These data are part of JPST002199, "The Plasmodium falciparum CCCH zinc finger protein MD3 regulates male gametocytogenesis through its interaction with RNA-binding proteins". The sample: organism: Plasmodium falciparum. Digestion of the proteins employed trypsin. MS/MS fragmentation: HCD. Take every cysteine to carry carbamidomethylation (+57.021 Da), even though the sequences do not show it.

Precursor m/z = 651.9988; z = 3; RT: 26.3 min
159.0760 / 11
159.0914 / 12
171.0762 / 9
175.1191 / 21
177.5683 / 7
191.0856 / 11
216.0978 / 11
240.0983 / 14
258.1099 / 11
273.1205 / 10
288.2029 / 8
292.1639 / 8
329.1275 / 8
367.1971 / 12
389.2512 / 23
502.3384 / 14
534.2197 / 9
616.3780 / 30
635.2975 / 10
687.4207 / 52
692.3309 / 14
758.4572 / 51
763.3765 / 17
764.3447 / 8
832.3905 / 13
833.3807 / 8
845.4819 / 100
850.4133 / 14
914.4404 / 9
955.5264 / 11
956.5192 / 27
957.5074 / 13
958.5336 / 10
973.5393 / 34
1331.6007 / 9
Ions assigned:
y1 +R	175.1191
y2 +L	288.2029
y3 +T	389.2512
y4 +I	502.3384
y5 +N	616.3780
y6 +A	687.4207
y7 +A	758.4572
y8 +S	845.4819
y9 +Q	973.5393
b2 +YK	292.1639
b7	692.3309
b8 +A	763.3765
b9 +S	850.4133
y9-H2O	955.5264
y9-NH3	956.5192
b9-H2O	832.3905
b9-NH3	833.3807
internal SA	159.0760
internal QS	216.0978
internal NSA	273.1205
Candidate peptides:
#1 YKNSAAGASMQSAANITLR, very strong, 99%
Modifications: none
Elemental formula: C81H136N26O28S
Mass error: +0.4 ppm
Share of listed intensity explained: 76%
Bond coverage: 13 of 18
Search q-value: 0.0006
Measured neutral mass: 1952.975 Da
Order taken from the database: Y1-K2, N3-G7